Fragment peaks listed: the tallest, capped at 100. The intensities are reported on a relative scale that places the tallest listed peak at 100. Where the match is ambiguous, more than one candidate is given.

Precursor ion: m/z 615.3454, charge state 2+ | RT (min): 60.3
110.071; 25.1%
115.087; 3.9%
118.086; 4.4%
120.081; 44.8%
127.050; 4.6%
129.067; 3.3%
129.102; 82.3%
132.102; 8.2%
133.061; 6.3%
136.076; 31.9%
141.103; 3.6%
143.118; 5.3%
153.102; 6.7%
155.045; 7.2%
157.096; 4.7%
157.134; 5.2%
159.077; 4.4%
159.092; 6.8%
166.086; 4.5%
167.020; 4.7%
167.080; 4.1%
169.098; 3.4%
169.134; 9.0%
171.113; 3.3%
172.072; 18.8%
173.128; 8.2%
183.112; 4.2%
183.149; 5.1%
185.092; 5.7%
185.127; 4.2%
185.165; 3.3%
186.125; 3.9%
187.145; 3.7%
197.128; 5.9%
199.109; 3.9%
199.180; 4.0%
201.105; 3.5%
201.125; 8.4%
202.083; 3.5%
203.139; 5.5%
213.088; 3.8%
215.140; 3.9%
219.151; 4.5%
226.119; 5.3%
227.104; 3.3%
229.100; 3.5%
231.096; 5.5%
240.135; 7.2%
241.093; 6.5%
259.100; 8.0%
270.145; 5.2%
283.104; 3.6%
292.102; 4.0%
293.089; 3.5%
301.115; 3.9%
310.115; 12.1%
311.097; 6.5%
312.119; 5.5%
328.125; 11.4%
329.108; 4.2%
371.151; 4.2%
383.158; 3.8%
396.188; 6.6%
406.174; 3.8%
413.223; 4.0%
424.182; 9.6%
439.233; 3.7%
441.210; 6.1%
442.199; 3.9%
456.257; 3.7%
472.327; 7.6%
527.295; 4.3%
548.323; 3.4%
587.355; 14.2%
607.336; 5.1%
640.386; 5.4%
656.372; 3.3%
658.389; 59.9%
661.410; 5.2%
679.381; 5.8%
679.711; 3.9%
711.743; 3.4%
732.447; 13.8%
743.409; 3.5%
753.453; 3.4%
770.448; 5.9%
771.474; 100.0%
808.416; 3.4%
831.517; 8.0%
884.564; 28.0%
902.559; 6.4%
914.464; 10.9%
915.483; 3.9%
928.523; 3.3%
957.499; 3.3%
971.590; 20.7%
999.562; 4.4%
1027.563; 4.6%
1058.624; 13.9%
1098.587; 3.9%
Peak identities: 132.102 = y1 | 203.139 = y2 | 472.327 = y4 | 587.355 = y5 | 658.389 = y6 | 771.474 = y7 | 884.564 = y8 | 971.590 = y9 | 1058.624 = y10 | 172.072 = b2 | 259.100 = b3 | 914.464 = b9 | 1027.563 = b10 | 1098.587 = b11 | 185.127 = y2-H2O | 640.386 = y6-H2O | 753.453 = y7-H2O | 155.045 = b2-NH3 | 241.093 = b3-H2O | 328.125 = b4-H2O | 329.108 = b4-NH3 | 441.210 = b5-H2O | 442.199 = b5-NH3 | 999.562 = a10 | 456.257 = IADR internal
Call: GNSSIIADRIAL
Assignment confidence: 0.99
Chemical formula: C52H92N16O18
Precursor mass error: -1.1 ppm
Explained intensity: 40%
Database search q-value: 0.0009
From protein: C-1-tetrahydrofolate synthase, cytoplasmic (MTHFD1, P11586)
Protein's organism: Homo sapiens
Observed mass: 1228.676 Da
Order taken from the database: G1-N2

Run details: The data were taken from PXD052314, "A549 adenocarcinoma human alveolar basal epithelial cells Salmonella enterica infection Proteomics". Species listed for the study: Escherichia coli and Homo sapiens. Experimental condition: strain: A549; material: cells. Peptides analyzed as is, no protease digest. Instrument: Orbitrap Exploris 480, HCD.